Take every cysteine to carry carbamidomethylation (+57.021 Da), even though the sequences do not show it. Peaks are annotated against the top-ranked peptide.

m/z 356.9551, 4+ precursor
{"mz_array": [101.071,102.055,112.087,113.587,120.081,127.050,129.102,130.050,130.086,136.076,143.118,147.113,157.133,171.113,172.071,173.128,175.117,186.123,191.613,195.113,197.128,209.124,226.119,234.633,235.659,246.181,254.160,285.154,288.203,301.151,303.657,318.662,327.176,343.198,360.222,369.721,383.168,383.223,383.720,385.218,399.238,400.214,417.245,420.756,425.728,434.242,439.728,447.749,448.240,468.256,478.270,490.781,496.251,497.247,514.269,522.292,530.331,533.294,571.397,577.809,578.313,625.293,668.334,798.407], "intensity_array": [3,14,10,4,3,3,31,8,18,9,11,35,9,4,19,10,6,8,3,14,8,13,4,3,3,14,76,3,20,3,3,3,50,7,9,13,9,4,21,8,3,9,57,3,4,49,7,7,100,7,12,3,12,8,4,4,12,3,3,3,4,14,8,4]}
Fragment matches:
147.113,y1 +K
246.181,y2 +V
360.222,y3 +N
417.245,y4 +G
209.124,y4++
530.331,y5 +I
522.292,y9++
254.160,b2 +RP
191.613,b3++ +Q
497.247,b4 +D
327.176,b5++ +R
383.720,b6++ +I
448.240,b7++ +E
533.294,b9++ +IG
129.102,y1-H2O
130.086,y1-NH3
343.198,y3-NH3
400.214,y4-NH3
577.809,y10-NH3++
318.662,b5-NH3++
439.728,b7-NH3++
143.118,internal IG-CO
171.113,internal IG
172.071,internal GN
226.119,internal PQ
285.154,internal IGN
385.218,internal DRI
101.071,Imm-Q
102.055,Imm-E
112.087,Imm-R-NH3
578.313,y10-NH3++ M+1
Call: RPQDRIEIGNVK (prob. 99%)
Formula: C60H105N21O19
Intensity explained: 67%
Measured neutral mass: 1423.791 Da
Stretches of unproven order: R1-P2

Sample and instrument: The sample material stems from Burkholderia sp. H5.7(2011). Conditions of this sample: strain: SRS-46; genome: SAMN08567954; material: cells; treatment: uranyl nitrate; dose: 1000 µM uranium; time: 1 day; medium: 4 M medium with 0.04% yeast extract. Proteins were subjected to digestion with trypsin. Measurements were performed with Q Exactive as the instrument.